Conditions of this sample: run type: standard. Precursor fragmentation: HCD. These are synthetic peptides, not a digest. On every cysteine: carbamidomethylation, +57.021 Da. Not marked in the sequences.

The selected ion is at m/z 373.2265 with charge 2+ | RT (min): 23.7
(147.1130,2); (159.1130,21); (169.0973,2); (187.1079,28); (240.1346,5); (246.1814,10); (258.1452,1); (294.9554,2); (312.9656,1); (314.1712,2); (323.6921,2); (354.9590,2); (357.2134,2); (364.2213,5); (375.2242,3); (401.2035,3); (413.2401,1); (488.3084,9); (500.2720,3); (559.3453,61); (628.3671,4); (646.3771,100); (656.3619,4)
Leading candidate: VSALEVK (near certain, 99%)
Modifications: none
Monoisotopic mass: 744.4382 Da
Precursor mass error: +0.4 ppm
Matched intensity: 97%
Bonds covered: 6 of 6
Order taken from the database: none
Peak labels:
y6 646.38
y5 559.35
b2 187.11
a2 159.11
y2 246.18
y4 488.31
precursor-H2O++ 364.22
b3-H2O 240.13
y6-H2O 628.37
y3 375.22
b5 500.27
SALE internal 401.20
b2-H2O 169.10
y1 147.11
ALE internal 314.17
y3-H2O 357.21
y6++ 323.69
b3 258.15
ALEV internal 413.24